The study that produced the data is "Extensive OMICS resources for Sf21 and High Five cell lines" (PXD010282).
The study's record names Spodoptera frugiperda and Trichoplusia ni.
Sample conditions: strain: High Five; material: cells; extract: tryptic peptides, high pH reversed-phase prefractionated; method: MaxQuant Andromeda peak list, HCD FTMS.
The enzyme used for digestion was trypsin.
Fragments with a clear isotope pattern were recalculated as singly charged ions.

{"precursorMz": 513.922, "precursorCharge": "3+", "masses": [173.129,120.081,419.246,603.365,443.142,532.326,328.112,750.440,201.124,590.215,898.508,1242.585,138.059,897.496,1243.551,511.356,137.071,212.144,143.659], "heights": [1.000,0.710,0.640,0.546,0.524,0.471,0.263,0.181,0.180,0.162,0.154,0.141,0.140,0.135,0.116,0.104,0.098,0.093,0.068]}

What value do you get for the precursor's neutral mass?
That works out to 1538.744 Da: (m/z − 1.00728) × 3.

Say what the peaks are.
419.246: y3 +LMR
532.326: y4 +L
603.365: y5 +A
750.440: y6 +F
897.496: y7 +F
1242.585: y10 +DDD
201.124: b2 +TV
173.129: a2
328.112: internal-PDD
443.142: internal-PDDD
120.081: Imm-F
898.508: y7 iso1

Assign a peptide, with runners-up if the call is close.
1. TVPDDDFFALLMR - 0.99